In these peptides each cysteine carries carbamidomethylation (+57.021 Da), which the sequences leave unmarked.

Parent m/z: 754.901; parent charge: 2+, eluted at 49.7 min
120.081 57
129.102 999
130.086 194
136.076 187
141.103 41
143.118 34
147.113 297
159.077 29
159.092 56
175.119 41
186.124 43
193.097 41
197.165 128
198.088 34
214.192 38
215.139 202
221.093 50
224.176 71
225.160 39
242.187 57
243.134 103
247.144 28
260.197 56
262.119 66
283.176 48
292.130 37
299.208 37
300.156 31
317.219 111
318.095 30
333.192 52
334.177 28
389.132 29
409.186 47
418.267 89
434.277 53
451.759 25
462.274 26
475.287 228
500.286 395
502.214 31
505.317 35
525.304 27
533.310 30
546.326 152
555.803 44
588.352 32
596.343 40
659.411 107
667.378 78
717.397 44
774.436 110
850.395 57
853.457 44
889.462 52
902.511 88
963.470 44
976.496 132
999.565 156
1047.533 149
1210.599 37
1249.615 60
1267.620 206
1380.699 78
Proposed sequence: KLGYASDDLAGTGLK, 99%
Formula: C66H109N17O23
Theoretical neutral mass: 1507.7882 Da
Bonds covered: 14 of 14
Protein: Major outer sheath protein (TDE_0405, F7IWF6)
Taxon: Treponema denticola
Precursor neutral mass: 1507.787 Da
Ions assigned: 129.102 y1-H2O; 130.086 y1-NH3; 136.076 imm(Y); 147.113 y1; 159.077 AS internal; 193.097 GY-CO internal; 214.192 a2; 221.093 GY internal; 224.176 b2-H2O; 225.160 b2-NH3; 242.187 b2; 260.197 y2; 292.130 GYA internal; 299.208 b3; 300.156 DLA internal; 317.219 y3; 318.095 SDD internal; 334.177 LGY internal; 389.132 ASDD internal; 418.267 y4; 434.277 a4; 462.274 b4; 475.287 y5; 505.317 a5; 533.310 b5; 546.326 y6; 659.411 y7; 774.436 y8; 850.395 b8; 889.462 y9; 976.496 y10; 1047.533 y11; 1210.599 y12; 1249.615 b13; 1267.620 y13; 1380.699 y14

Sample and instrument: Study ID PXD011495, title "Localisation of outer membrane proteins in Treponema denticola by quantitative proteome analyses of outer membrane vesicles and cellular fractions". The sample under study is from Treponema denticola ATCC 35405. Conditions of this sample: strain: ATCC 35405. Protein digestion was performed with trypsin. Instrument used: Q Exactive. Fragmentation used: HCD.